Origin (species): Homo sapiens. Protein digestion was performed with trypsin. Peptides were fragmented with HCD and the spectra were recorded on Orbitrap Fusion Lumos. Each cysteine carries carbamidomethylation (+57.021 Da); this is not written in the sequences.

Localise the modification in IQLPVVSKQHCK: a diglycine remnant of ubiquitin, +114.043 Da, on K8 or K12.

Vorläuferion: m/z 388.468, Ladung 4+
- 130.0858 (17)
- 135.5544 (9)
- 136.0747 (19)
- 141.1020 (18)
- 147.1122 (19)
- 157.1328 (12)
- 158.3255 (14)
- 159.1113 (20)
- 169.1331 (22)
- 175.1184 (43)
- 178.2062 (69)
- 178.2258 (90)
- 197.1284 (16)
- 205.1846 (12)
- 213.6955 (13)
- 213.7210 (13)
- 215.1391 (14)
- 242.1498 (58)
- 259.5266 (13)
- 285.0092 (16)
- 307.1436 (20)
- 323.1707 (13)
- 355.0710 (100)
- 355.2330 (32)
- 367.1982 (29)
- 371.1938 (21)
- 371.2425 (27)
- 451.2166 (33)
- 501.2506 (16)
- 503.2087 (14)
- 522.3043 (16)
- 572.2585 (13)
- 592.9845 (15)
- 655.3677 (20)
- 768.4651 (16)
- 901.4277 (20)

What is seen for y1 at 147.1122, y2 at 307.1436 and y4 at 572.2585 fits K8 and does not fit K12. The modification resides on K8; written in full, IQLPVVSK(gg)QHCK.

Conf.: firm
Peaks accounted for: y1-17 at 130.0858, y1 at 147.1122, b2 at 242.1498, y2 at 307.1436, b3 at 355.2330, y8(3+) at 367.1982, y6(2+) at 451.2166, y4 at 572.2585, y6 at 901.4277